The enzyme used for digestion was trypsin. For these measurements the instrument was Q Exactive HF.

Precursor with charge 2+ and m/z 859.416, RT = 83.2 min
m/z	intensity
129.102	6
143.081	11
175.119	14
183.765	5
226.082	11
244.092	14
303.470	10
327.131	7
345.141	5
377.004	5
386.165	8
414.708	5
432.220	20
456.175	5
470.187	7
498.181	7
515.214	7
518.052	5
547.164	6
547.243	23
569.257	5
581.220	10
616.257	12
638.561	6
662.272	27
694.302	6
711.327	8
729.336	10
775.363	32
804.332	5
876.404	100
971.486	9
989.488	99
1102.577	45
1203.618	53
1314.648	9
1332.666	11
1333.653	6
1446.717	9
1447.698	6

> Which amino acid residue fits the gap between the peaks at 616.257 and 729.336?
The gap equals 113.079 and corresponds to leucine or isoleucine (L/I), which has a residue mass of 113.084.

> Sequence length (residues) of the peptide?
The peptide is 15 residues long.

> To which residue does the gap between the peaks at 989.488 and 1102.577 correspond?
Peak-to-peak difference 113.089; matches leucine or isoleucine (L/I), residue mass 113.084.

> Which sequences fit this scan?
1) AAENETLLTLDDQER | almost certain, 99%

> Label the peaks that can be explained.
143.081 [b2] | 175.119 [y1] | 226.082 [internal-EN-H2O] | 244.092 [internal-EN] | 327.131 [internal-NET-H2O] | 345.141 [internal-NET] | 386.165 [b4] | 432.220 [y3] | 498.181 [b5-NH3] | 515.214 [b5] | 547.243 [y4] | 616.257 [b6] | 662.272 [y5] | 711.327 [b7-H2O] | 729.336 [b7] | 775.363 [y6] | 876.404 [y7] | 971.486 [y8-H2O] | 989.488 [y8] | 1102.577 [y9] | 1203.618 [y10] | 1314.648 [y11-H2O] | 1332.666 [y11] | 1446.717 [y12]